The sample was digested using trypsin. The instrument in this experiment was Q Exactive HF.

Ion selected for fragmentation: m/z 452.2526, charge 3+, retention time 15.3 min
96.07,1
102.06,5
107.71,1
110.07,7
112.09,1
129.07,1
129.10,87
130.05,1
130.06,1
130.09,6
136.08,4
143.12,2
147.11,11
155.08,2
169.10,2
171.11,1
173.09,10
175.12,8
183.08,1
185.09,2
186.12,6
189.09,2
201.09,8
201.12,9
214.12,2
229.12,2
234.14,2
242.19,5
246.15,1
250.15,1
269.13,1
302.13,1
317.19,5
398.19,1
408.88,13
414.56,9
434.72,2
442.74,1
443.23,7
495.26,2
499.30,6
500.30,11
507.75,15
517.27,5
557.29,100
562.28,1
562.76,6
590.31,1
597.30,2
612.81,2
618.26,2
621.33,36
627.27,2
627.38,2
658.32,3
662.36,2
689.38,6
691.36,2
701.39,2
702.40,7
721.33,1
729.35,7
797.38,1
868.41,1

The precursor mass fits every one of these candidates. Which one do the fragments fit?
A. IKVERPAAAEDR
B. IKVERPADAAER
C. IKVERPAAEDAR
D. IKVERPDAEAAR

Answer: D

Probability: 99%
Peak labels:
- Imm-E, 102.06
- Imm-R-NH3, 112.09
- AE-CO internal, 173.09
- y1, 175.12
- AE-H2O internal, 183.08
- AE internal, 201.09
- VE-CO internal, 201.12
- VE internal, 229.12
- b2, 242.19
- y2, 246.15
- y3, 317.19
- y11 3+, 414.56
- y8-NH3 2+, 434.72
- y8 2+, 443.23
- y9 2+, 507.75
- y5, 517.27
- y10 2+, 557.29
- y11-NH3 2+, 612.81
- y11 2+, 621.33
- y7, 729.35